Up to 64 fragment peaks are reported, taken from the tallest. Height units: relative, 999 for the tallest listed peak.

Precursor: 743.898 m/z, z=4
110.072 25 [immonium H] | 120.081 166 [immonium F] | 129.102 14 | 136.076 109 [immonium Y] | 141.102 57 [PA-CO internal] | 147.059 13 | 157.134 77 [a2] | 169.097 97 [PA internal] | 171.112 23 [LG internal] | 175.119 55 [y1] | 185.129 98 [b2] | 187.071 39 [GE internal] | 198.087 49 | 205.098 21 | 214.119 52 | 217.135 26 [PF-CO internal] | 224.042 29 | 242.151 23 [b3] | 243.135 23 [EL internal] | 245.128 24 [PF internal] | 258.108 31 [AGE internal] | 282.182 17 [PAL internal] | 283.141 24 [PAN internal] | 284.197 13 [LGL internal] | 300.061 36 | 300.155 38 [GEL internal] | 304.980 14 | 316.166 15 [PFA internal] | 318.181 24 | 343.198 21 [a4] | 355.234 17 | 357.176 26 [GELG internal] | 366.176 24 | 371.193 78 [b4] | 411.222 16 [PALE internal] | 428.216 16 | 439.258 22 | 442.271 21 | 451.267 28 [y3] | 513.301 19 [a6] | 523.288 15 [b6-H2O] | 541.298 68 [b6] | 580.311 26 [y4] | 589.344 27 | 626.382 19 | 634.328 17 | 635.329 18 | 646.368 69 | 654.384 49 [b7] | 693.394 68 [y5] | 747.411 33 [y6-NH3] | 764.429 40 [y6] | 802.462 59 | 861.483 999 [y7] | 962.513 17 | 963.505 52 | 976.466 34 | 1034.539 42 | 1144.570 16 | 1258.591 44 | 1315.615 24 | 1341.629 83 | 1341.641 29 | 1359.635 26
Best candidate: LAGELGLPFAFAAHFSPANTVPALELYR (90%)
Modifications: none
Molecular formula: C141H210N34O37
Theoretical neutral mass: 2971.5596 Da
Backbone bonds with an ion: 11 of 27
From protein: Uncharacterized protein YvbT (yvbT, O32254)
Position in protein: 182-209
Protein's organism: Bacillus subtilis
Order taken from the database: L1-A2, L5-G6, P8-V21, L26-Y27

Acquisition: Sampled organism(s): Bacillus subtilis subsp. subtilis str. 168. The sample: strain: 168. Digested with trypsin. Source instrument: Q Exactive.